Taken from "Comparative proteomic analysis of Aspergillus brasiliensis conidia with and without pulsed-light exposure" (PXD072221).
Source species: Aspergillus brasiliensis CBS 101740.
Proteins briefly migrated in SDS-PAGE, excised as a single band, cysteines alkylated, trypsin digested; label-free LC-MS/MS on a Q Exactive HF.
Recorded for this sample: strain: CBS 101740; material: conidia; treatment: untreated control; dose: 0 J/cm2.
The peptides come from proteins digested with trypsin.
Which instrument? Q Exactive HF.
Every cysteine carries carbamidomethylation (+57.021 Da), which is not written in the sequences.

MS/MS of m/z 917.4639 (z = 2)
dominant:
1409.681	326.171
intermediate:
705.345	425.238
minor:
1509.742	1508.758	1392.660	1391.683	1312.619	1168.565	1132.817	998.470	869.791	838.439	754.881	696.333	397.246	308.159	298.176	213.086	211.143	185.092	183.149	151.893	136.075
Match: DPIVPGSGLCTNFTISR [probable, 90%]
PTMs: only the fixed ones | Formula: C79H128N22O26S | Calculated mass: 1832.9091 Da | Error: +2.3 ppm | Backbone bonds with an ion: 7 of 16 | Source protein: linoleate 8R-lipoxygenase (ASPBRDRAFT_127895, A0A1L9UH05) | Protein positions: 540-556 | Organism: Aspergillus brasiliensis
Explained peaks: [(838.439, "y7"), (998.470, "y8 +C"), (1168.565, "y10 +GL"), (1312.619, "y12 +GS"), (1409.681, "y13 +P"), (705.345, "y13++"), (1508.758, "y14 +V"), (754.881, "y14++"), (213.086, "b2 +DP"), (326.171, "b3 +I"), (425.238, "b4 +V"), (1392.660, "y13-NH3"), (696.333, "y13-H2O++"), (308.159, "b3-H2O"), (185.092, "a2"), (298.176, "a3"), (397.246, "a4"), (183.149, "internal PI-CO"), (211.143, "internal PI")]